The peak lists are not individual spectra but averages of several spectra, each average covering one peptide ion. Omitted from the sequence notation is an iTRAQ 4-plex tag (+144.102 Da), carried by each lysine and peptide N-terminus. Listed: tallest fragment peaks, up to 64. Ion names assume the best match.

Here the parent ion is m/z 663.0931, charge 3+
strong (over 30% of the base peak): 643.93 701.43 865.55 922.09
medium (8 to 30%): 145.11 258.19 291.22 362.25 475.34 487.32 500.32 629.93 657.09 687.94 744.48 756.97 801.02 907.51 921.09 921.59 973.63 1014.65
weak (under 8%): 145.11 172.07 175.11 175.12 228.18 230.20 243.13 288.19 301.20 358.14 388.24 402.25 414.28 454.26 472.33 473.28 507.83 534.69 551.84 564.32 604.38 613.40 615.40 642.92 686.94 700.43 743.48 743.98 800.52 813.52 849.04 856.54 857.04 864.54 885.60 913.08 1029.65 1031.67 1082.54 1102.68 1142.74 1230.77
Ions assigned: 701.43: y5; 643.93: b7 2+; 865.55: y11 2+; 744.48: y9 2+; 291.22: y1; 801.02: y10 2+; 145.11: whole tag; 500.32: b3; 687.94: y8 2+; 475.34: y3; 362.25: y2; 487.32: y6 2+; 756.97: b9 2+; 1014.65: b6; 258.19: b1; 657.09: precursor-H2O 3+; 973.63: y6; 230.20: a1; 885.60: b5; 857.04: y11-NH3 2+; 507.83: b6 2+; 551.84: y7 2+; 613.40: b4; 1102.68: y7; 856.54: y11-H2O 2+; 604.38: y4; 402.25: int KE; 849.04: b11 2+; 813.52: b10 2+; 472.33: a3; 243.13: int EI
Ranking:
- LEIIKEKPELAK: confident, 99%
Stretches of unproven order: none

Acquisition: Species of origin: Plasmodium falciparum. The fragmentation method was HCD.